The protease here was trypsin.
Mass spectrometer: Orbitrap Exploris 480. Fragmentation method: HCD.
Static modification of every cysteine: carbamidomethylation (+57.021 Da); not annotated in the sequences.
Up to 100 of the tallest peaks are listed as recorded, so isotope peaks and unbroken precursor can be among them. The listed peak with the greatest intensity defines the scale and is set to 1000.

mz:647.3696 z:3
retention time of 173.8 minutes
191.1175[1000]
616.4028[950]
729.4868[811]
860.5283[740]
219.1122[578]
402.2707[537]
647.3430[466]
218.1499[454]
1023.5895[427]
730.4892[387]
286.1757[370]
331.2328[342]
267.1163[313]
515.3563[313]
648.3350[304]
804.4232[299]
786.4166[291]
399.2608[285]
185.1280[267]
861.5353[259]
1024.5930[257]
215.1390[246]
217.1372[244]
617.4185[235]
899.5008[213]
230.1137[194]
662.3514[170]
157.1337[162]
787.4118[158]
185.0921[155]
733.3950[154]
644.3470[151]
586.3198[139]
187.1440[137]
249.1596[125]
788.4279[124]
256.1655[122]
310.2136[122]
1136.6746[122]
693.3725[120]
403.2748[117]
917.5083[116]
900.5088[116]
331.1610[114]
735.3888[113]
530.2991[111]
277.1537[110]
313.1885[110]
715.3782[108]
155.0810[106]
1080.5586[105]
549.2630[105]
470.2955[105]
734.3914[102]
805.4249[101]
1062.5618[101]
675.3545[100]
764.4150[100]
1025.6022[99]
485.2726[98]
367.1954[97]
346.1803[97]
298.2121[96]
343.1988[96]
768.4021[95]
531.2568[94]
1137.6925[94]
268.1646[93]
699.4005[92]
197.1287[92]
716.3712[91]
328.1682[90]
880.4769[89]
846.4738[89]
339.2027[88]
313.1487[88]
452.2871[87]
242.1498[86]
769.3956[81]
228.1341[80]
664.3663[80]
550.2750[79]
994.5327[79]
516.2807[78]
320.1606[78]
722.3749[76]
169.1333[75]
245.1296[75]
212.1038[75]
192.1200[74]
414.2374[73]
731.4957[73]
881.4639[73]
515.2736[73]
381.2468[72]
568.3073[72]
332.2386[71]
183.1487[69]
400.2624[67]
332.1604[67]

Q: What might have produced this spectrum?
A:
* AFTTQLAALYMLTLALAK	very high, 99%

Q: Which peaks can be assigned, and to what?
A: 157.13 [internal LA-CO] | 185.13 [internal LA] | 187.14 [internal LT-CO] | 191.12 [a2] | 192.12 [a2 isotope] | 197.13 [internal LT-H2O] | 212.10 [internal TQ-H2O] | 215.14 [internal LT] | 217.14 [internal ML-CO] | 218.15 [y2] | 219.11 [b2] | 230.11 [internal TQ] | 242.15 [internal QL] | 245.13 [internal ML] | 249.16 [internal LY-CO] | 256.17 [internal LAA] | 268.16 [internal TLA-H2O] | 277.15 [internal LY] | 286.18 [internal TLA] | 298.21 [internal LAL] | 313.15 [internal TTQ-H2O] | 313.19 [internal QLA] | 320.16 [b3] | 328.17 [internal MLT-H2O] | 331.16 [internal TTQ] | 331.23 [y3] | 332.24 [y3 isotope] | 343.20 [internal TQL] | 346.18 [internal MLT] | 399.26 [internal LTLA] | 400.26 [internal LTLA isotope] | 402.27 [y4] | 403.27 [y4 isotope] | 414.24 [internal TQLA] | 515.36 [y5] | 531.26 [b5-H2O] | 549.26 [b5] | 616.40 [y6] | 662.35 [b6] | 715.38 [b7-H2O] | 729.49 [y7] | 730.49 [y7 isotope] | 731.50 [y7 2nd isotope] | 733.40 [b7] | 786.42 [b8-H2O] | 804.42 [b8] | 805.42 [b8 isotope] | 860.53 [y8] | 861.54 [y8 isotope] | 899.50 [b9-H2O] | 900.51 [b9-H2O isotope] | 917.51 [b9] | 1023.59 [y9] | 1024.59 [y9 isotope] | 1025.60 [y9 2nd isotope] | 1062.56 [b10-H2O] | 1136.67 [y10]

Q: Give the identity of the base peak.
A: Ion: a2. m/z: 191.1175. Corresponds to the first 2 residues (AF), charge 1+, minus CO.

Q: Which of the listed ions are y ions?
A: y2, y3, y4, y5, y6, y7, y8, y9 and y10.

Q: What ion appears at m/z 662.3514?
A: The ion at m/z 662.3514 is b6, corresponding to the first 6 residues (AFTTQL), charge 1+.

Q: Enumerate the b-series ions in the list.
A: b2, b3, b5, b6, b7, b8 and b9.